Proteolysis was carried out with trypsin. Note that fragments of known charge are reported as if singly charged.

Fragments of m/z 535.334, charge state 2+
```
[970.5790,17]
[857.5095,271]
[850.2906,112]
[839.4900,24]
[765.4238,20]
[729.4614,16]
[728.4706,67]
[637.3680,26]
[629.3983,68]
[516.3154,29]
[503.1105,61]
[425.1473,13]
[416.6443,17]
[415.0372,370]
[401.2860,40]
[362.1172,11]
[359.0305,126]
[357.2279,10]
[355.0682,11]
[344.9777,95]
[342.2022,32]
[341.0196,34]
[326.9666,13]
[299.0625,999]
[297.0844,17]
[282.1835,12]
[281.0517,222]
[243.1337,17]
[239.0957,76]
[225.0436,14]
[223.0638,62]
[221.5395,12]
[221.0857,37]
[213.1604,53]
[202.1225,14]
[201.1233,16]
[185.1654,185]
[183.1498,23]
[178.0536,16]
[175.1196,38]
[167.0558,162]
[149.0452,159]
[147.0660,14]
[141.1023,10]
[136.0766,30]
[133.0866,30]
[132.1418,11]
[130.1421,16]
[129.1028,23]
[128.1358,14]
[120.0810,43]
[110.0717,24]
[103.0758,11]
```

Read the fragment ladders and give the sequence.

With a charge of 2+, the precursor at m/z 535.334 amounts to 1068.653 Da as a neutral molecule.

y ions, from the C-terminus, starting at water plus a proton (19.018):
y1 175.1196: +156.1018 = R
y3 401.2860: +226.1664 = a mass that would fit L/I + L/I
y4 516.3154: +115.0294 = D
y5 629.3983: +113.0829 = L/I
y6 728.4706: +99.0723 = V
y7 857.5095: +129.0389 = E
y8 970.5790: +113.0695 = L/I
Remainder from the last y ion to MH+: 99.08 = V

The b-ion series, read from the N-terminus, with a start of 1.007 (one proton):
b2 213.1604: +212.1531 = a gap consistent with L/I + V
b3 342.2022: +129.0418 = E

Partial sequence: VLEVLD[226.1664 Da]R. L = Leu or Ile.

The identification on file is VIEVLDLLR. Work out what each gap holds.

- LL: calculated 226.168, observed 226.1664
Peptide mass: 1068.654 Da (calculated).

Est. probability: 99%
What each peak is: 175.12 = y(1) | 185.17 = a(2) | 213.16 = b(2) | 342.20 = b(3) | 401.29 = y(3) | 516.32 = y(4) | 629.40 = y(5) | 728.47 = y(6) | 839.49 = y(7)-H2O | 857.51 = y(7) | 970.58 = y(8)